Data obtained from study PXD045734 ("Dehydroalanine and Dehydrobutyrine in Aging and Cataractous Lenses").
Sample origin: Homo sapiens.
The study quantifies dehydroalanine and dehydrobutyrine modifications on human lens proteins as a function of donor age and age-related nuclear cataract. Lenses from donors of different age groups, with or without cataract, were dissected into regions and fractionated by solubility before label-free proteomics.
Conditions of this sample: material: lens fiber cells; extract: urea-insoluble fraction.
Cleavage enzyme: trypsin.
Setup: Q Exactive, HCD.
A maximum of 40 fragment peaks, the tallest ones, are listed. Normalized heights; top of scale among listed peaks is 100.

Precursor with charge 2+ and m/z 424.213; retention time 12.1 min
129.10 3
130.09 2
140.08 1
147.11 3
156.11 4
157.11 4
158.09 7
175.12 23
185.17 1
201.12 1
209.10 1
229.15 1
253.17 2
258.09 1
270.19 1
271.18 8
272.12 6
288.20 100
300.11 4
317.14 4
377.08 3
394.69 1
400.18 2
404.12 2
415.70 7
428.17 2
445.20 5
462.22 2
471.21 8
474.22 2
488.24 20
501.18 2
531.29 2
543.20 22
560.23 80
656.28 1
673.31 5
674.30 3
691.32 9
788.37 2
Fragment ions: y1 = 175.12, y2 = 288.20, y6 = 691.32, b4 = 445.20, b5 = 560.23, b6 = 673.31, y1-H2O = 157.11, y1-NH3 = 158.09, y2-H2O = 270.19, y2-NH3 = 271.18, b4-NH3 = 428.17, b5-NH3 = 543.20, b6-NH3 = 656.28, parent-NH3(2+) = 415.70, int. AC(+57.02)GD = 404.12
Peptide candidates: {"RAC(+57.02)GDLR": 0.60, "RC(+57.02)AGDLR": 0.35}